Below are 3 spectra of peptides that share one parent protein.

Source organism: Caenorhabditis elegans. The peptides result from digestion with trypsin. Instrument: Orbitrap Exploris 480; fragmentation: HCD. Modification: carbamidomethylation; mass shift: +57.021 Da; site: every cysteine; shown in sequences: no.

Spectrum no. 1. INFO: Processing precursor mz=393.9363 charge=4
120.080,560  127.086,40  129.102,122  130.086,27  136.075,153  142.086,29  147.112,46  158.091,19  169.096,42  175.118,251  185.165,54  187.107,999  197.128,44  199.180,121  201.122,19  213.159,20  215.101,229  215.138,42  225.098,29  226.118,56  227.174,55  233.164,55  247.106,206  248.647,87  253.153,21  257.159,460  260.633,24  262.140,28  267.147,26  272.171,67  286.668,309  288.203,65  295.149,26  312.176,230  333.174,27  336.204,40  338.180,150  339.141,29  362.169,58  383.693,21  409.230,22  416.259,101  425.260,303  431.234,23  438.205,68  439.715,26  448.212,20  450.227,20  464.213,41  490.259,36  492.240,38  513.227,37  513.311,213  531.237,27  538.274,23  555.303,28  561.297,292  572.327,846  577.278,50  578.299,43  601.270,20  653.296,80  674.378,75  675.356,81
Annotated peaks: y1 +R 175.12, y2 +P 272.17, y3 +H 409.23, y4 +E 538.27, y5 +D 653.30, y6++ +I 383.69, y7++ +E 448.21, b5 531.24, y1-NH3 158.09, y4-H2O++ 260.63, b2-NH3 169.10, b5-H2O 513.23, imm(F) 120.08
Sequences that fit:
  KGEESFEIDEHPR 99%

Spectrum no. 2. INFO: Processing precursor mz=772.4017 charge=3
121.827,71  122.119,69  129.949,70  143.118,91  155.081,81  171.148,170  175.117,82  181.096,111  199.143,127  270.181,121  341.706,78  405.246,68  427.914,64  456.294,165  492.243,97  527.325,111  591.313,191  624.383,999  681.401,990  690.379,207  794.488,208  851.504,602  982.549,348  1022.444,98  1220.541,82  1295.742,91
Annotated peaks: y1 +R 175.12, y4 +PAI 456.29, y5 +A 527.33, y6 +P 624.38, y7 +G 681.40, y8 +I 794.49, y9 +G 851.50, y10 +M 982.55, b2 +VV 199.14, b3 +A 270.18, b6 +YSA 591.31, b7 +V 690.38, b10 +GCD 1022.44, b12 +PT 1220.54, a2 171.15, int. GP 155.08
Sequences that fit:
  VVAYSAVGCDPTIMGIGPAPAIR 99%

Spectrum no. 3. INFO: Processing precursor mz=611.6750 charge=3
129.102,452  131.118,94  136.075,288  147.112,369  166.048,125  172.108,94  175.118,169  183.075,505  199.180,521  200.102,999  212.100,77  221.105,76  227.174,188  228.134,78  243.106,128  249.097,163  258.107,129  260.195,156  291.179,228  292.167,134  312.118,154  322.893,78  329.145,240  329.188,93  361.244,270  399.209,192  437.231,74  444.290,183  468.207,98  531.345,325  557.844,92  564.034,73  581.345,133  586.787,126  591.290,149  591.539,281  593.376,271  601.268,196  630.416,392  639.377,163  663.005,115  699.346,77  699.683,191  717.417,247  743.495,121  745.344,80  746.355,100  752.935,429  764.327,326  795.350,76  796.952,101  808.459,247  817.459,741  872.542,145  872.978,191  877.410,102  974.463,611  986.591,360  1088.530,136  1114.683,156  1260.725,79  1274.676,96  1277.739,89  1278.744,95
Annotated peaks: y1 +K 147.11, y2 +I 260.20, y3 +T 361.24, y5 +GI 531.35, y6 +V 630.42, y7 +I 743.50, y8 +E 872.54, y9 +N 986.59, y10 +K 1114.68, y10++ 557.84, y11 +Y 1277.74, y11++ 639.38, y13++ +GV 717.42, y14++ +A 752.94, y15++ +E 817.46, b2 +AQ 200.10, b3 +E 329.15, y1-H2O 129.10, y11-NH3 1260.73, y15-H2O++ 808.46, y16-NH3++ 872.98, b2-NH3 183.08, b3-NH3 312.12, a2 172.11, int. AGV 228.13, int. QE 258.11, imm(Y) 136.08, y11 isotope 1278.74
Sequences that fit:
  AQEAGVYKNEIVGITIK 99%

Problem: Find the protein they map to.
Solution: 3-ketoacyl-CoA thiolase, mitochondrial (acaa-2, O45552).

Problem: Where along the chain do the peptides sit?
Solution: AQEAGVYKNEIVGITIK (192-208), KGEESFEIDEHPR (211-223), VVAYSAVGCDPTIMGIGPAPAIR (277-299).

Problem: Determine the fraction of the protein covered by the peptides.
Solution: Coverage: 53 of 394 residues, 13%.